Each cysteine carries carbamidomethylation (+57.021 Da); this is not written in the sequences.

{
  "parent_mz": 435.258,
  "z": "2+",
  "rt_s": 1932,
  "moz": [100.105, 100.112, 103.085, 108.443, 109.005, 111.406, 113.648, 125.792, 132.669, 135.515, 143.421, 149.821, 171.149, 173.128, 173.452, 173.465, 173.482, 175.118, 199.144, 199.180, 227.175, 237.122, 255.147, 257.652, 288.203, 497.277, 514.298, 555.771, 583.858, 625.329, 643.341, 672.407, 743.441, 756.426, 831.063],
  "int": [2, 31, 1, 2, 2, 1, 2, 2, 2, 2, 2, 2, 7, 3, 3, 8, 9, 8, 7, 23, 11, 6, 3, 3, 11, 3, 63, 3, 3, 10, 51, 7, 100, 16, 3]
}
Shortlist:
1. LLEPELR (confidence 0.99)
Matched intensity: 47%; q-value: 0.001; Protein match: S-methyl-5'-thioadenosine phosphorylase (mta1, B6K5B1); Residues: 256-262; Species: Schizosaccharomyces japonicus; Residues whose order the peaks leave open: P4-E5
Interpreted peaks: y4 = 514.298, y5 = 643.341, a2 = 199.180, y6 = 756.426, b2 = 227.175, y2 = 288.203, y5-H2O = 625.329, y1 = 175.118, y4^2 = 257.652

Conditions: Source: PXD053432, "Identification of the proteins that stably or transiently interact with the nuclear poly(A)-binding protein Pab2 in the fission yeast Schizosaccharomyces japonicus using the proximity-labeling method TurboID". Sampled organism(s): Schizosaccharomyces japonicus. Recorded for this sample: material: vegetative cells; genotype: parental strain (untagged); treatment: no bait (parental control); extract: streptavidin enrichment of biotinylated proteins. Proteins were proteolysed with trypsin. The instrument in this experiment was Orbitrap Fusion; ions were fragmented by HCD.